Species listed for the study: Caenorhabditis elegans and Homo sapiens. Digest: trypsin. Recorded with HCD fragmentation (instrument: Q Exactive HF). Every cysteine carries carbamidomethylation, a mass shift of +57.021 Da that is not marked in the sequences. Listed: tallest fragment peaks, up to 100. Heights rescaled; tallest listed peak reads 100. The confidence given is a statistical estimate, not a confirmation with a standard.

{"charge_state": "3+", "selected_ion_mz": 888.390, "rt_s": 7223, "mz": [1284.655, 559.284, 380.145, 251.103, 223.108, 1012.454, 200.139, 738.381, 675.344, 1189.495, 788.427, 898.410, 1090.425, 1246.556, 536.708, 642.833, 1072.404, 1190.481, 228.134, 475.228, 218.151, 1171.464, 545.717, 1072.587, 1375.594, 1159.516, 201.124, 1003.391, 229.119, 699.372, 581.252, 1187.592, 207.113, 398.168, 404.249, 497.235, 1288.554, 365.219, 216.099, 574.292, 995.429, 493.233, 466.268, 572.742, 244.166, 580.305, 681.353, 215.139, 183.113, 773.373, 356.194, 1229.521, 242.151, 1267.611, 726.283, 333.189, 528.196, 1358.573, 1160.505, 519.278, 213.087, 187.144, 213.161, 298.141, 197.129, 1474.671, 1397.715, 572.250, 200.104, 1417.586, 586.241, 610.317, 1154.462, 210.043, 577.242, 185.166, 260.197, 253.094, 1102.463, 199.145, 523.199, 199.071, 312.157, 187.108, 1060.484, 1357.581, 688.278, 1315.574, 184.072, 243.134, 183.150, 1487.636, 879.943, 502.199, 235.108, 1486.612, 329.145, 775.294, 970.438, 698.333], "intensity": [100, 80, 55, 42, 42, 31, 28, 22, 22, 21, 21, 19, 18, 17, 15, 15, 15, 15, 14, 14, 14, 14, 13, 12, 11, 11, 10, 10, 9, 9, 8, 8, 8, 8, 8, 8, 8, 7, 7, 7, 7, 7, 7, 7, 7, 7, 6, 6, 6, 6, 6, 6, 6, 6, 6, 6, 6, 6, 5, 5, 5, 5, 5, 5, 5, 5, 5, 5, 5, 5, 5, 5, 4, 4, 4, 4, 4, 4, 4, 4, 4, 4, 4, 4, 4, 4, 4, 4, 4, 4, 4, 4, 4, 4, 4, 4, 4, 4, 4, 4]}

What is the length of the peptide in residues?
23 residues long.

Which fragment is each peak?
m/z 218.151: y2+
m/z 365.219: y3+
m/z 183.113: y3++
m/z 466.268: y4+
m/z 580.305: y5+
m/z 681.353: y6+
m/z 738.381: y7+
m/z 898.410: y8+
m/z 1012.454: y9+
m/z 1159.516: y10+
m/z 1246.556: y11+
m/z 1375.594: y12+
m/z 1474.671: y13+
m/z 726.283: b6+
m/z 1003.391: b8+
m/z 502.199: b8++
m/z 1090.425: b9+
m/z 545.717: b9++
m/z 1189.495: b10+
m/z 1288.554: b11+
m/z 1417.586: b12+
m/z 200.139: y2-H2O+
m/z 201.124: y2-NH3+
m/z 995.429: y9-NH3+
m/z 1229.521: y11-NH3+
m/z 1357.581: y12-H2O+
m/z 1358.573: y12-NH3+
m/z 1072.404: b9-H2O+
m/z 536.708: b9-H2O++
m/z 586.241: b10-H2O++
m/z 1486.612: b13-H2O+

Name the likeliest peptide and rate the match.
WETGHDYNSVVESFNCGTNTFAK
Posterior probability: 99%
Likely also present: SYELPDGQVITVGNER, charge 2, m/z 888.94; its peaks: b2+ 251.103, b3+ 380.145, y4+ 475.228, b4+ 493.233, y5+ 574.292, y6+ 675.344, y7+ 788.427, y12+ 1284.655